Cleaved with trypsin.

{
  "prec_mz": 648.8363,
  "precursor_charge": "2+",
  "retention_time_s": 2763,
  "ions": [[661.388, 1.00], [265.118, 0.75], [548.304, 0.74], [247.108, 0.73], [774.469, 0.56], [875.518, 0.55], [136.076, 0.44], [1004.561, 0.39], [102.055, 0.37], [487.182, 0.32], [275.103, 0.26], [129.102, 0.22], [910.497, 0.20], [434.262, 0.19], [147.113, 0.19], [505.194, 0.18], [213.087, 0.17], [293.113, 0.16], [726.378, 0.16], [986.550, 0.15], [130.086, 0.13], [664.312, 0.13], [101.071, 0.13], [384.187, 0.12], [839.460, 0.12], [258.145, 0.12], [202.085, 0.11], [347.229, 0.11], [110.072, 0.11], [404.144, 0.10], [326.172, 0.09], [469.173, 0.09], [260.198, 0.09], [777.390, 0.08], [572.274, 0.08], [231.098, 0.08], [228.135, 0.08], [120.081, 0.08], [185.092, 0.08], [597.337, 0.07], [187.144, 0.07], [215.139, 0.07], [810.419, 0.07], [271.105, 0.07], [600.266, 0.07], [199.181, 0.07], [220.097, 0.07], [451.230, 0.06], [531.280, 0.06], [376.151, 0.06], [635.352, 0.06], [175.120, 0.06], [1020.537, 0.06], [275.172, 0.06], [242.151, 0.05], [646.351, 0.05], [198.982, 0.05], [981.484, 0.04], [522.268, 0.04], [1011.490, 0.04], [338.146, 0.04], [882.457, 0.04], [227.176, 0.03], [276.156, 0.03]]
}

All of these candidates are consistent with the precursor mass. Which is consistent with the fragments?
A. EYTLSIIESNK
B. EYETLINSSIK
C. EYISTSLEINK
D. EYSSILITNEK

B

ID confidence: confident
Ions assigned: 102.06: a1; 129.10: y1-H2O; 130.09: y1-NH3; 136.08: immonium Y; 147.11: y1; 187.14: internal TL-CO; 199.18: internal LI-CO; 213.09: internal ET-H2O; 215.14: internal TL; 227.18: internal LI; 228.14: internal IN; 231.10: internal ET; 260.20: y2; 265.12: a2; 275.10: b2-H2O; 293.11: b2; 347.23: y3; 404.14: b3-H2O; 434.26: y4; 505.19: b4-H2O; 531.28: y5-NH3; 548.30: y5; 661.39: y6; 774.47: y7; 875.52: y8; 986.55: y9-H2O; 1004.56: y9
Another precursor seems to contribute: SGLQAIEHAIEK [z=2] - 258.15: b3; 276.16: y2; 597.34: y5; 726.38: y6; 839.46: y7; 910.50: y8